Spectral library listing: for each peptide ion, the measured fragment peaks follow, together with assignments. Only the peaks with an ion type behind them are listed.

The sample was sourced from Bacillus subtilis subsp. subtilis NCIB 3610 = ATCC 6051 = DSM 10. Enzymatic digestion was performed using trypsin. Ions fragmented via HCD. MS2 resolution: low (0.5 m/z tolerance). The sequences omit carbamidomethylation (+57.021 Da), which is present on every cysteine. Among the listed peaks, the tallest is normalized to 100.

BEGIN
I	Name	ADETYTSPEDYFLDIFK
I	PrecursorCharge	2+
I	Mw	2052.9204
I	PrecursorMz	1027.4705
peak_mz  Int.  ion
288.14  16  a3
294.25  69  y2
316.16  64  b3
399.14  100  b4-H2O
400.11  26  b4-H2O 13C
407.28  41  y3
408.28  14  y3 13C
417.14  79  b4
418.21  22  b4 13C
522.28  75  y4
523.25  26  y4 13C
562.15  39  b5-H2O
563.22  19  b5-H2O 13C
580.22  18  b5
635.35  53  y5
644.06  37  y10 2+
681.22  15  b6
750.23  26  b7-H2O
751.25  16  b7-H2O 13C
768.29  12  b7
782.34  30  y6
945.51  32  y7
994.36  17  b9
1060.43  13  y8
END
Confidence in the match: confident, 99%

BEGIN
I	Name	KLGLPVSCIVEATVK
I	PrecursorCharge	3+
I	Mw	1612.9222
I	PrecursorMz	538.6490
peak_mz  Int.  ion
401.15  12  y4-NH3
412.26  56  b4
413.26  11  b4 13C
418.26  28  y4
460.44  27  y8 2+
509.25  28  b5
510.20  10  b5 13C
530.16  30  y5-NH3
547.23  41  y5
548.19  12  y5 13C
608.24  33  b6
609.23  11  b6 13C
646.28  100  y6
647.44  20  y6 13C
695.38  11  b7
759.33  40  y7
760.40  11  y7 13C
855.37  28  b8
856.37  13  b8 13C
919.46  14  y8
968.52  10  b9
1006.48  18  y9
END
Confidence in the match: confident, 99%

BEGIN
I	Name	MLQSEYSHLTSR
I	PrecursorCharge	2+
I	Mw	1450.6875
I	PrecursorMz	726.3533
peak_mz  Int.  ion
217.11  100  a2
245.12  25  b2
262.13  14  y2
345.08  15  a3 or y3-H2O
355.11  5  b3-H2O
363.28  21  y3
373.17  20  b3
460.20  7  b4
476.14  15  y4
496.91  8  y8 2+
596.14  69  b10 2+ or y5-NH3
604.56  19  y10 2+
613.17  19  y5
700.16  34  y6
846.40  8  y7-NH3
863.39  35  y7
959.47  7  b8-NH3
992.27  10  y8
1062.40  10  y9-NH3
1079.35  32  y9
1190.60  13  b10
END
Confidence in the match: confident, 99%

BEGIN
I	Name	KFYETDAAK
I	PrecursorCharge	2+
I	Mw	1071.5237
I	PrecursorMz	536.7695
peak_mz  Int.  ion
218.15  21  y2
258.13  19  b2-H2O
276.10  17  b2
289.18  39  y3
404.15  10  y4
421.24  4  b3-H2O
439.18  6  b3
505.24  24  y5
506.21  5  y5 13C
568.24  4  b4
634.17  21  y6
635.03  5  y6 13C
767.24  3  b6-NH3
779.28  3  y7-H2O
784.24  15  b6
785.26  6  b6 13C
797.27  92  y7
798.38  30  y7 13C
838.30  3  b7-NH3
855.29  8  b7
926.27  14  b8
944.47  100  y8
945.45  22  y8 13C
END
Confidence in the match: confident, 99%